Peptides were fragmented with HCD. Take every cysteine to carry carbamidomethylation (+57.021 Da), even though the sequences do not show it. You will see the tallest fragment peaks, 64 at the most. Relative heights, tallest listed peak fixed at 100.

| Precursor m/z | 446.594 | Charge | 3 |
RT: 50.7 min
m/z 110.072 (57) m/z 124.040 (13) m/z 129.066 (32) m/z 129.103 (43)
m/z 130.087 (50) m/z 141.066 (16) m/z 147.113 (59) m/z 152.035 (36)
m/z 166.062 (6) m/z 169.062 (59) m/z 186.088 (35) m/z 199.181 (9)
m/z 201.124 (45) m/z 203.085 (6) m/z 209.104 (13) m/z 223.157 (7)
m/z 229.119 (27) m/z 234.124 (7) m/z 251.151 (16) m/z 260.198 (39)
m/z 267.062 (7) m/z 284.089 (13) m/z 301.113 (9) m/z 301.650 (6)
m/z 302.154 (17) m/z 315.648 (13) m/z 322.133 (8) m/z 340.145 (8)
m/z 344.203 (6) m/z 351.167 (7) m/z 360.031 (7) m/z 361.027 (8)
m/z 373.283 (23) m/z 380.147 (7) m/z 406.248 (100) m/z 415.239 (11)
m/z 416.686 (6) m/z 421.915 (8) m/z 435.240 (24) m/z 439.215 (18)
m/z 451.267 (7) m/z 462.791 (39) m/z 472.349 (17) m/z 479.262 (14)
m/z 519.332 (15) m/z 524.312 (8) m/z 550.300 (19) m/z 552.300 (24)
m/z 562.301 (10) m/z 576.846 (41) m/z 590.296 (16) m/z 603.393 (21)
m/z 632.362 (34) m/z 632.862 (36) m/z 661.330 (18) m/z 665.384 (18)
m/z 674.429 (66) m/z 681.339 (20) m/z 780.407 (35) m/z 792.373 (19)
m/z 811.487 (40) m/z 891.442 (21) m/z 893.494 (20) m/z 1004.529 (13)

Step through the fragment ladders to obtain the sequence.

Since the precursor at m/z 446.594 has charge 3+, its neutral mass is 1336.760 Da.

The y series is read from the C-terminus and starts from water plus a proton (19.018):
y1 147.113: +128.095 = K
y2 260.198: +113.085 = L/I
y3 373.283: +113.085 = L/I
y4 472.349: +99.066 = V
y5 603.393: +131.044 = M
y6 674.429: +71.036 = A
y7 811.487: +137.058 = H
From the last y ion to the whole peptide (MH+): 526.28 = an unread stretch

b series, read from the N-terminus, starting from a proton (1.007):
b2 186.088: +185.081 = a gap consistent with A + N, or G + Q
b3 301.113: +115.025 = D

Between the cleavages of b 301.113 and y 811.487, by the precursor mass: 226.17 = a mass that would fit L/I + L/I

These steps get as far as {185.081}D{226.17}HAMVLLK, leaving the gaps open. Leu and Ile weigh the same, so both are written L.

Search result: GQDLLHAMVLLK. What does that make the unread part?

GQ weighs 185.080, for the gap of 185.081.
LL weighs 226.168, for the gap of 226.17.
Peptide mass: 1336.754 Da (calculated).

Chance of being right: 99%
Peaks accounted for: 147.113 y1+ +K, 260.198 y2+ +L, 373.283 y3+ +L, 472.349 y4+ +V, 603.393 y5+ +M, 674.429 y6+ +A, 811.487 y7+ +H, 406.248 y7++, 462.791 y8++ +L, 519.332 y9++ +L, 576.846 y10++ +D, 186.088 b2+ +GQ, 301.113 b3+ +D, 129.103 y1-H2O+, 130.087 y1-NH3+, 632.362 y11-NH3++, 169.062 b2-NH3+, 284.089 b3-NH3+, 201.124 int. DL-CO, 203.085 int. AM, 209.104 int. HA, 223.157 int. LH-CO, 229.119 int. DL, 251.151 int. LH, 302.154 int. AMV, 340.145 int. HAM, 344.203 int. MVL, 415.239 int. AMVL, 439.215 int. HAMV, 479.262 int. DLLH, 110.072 immonium H, 632.862 y11-NH3++ M+1